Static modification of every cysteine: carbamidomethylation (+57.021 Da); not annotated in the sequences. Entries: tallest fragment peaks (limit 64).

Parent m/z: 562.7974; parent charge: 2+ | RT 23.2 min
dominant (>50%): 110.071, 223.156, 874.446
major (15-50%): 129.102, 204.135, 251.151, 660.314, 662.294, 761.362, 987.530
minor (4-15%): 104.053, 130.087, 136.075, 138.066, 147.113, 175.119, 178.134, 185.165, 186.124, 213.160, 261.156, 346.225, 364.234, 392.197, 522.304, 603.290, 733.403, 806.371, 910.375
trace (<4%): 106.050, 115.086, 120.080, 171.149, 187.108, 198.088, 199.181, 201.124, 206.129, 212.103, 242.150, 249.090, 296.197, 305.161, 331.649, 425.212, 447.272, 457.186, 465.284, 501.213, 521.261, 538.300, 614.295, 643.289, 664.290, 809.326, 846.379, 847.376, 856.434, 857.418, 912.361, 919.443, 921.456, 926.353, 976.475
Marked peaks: y1 +K 147.113; y2 +G 204.135; y3 +G 261.156; y4 +M 392.197; y6 +PN 603.290; y7 +G 660.314; y8 +T 761.362; y9 +I 874.446; y10 +I 987.530; b2 +HI 251.151; b3 +I 364.234; b4 +T 465.284; b5 +G 522.304; b7 +PN 733.403; b9 +MG 921.456; y1-18 129.102; y1-17 130.087; y2-18 186.124; y2-17 187.108; y7-17 643.289; y9-18 856.434; y9-17 857.418; b3-18 346.225; b4-18 447.272; a2 223.156; internal PN 212.103; internal PNMGG 457.186; immonium M 104.053; immonium H 110.071
Proposed peptide: HIITGPNMGGK
Probability: 0.99
Runners-up: nothing close
PTMs: none; Monoisotopic mass: 1123.5808 Da; Precursor error: -0.5 ppm; Matched intensity: 76%; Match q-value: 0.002; Species: Homo sapiens; Termini: one end was not made by the enzyme; Order taken from the database: P6-N7

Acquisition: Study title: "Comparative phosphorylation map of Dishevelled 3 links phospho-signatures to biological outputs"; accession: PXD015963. Source organism: Homo sapiens. Sample details: strain: HEK293T; material: cells, anti-FLAG immunoprecipitate (DVL3 gel band); genotype: FLAG-DVL3 overexpression; treatment: NEK2 co-expression; extract: unenriched digest. Proteins were proteolysed with trypsin. Setup: LTQ Orbitrap Elite, HCD.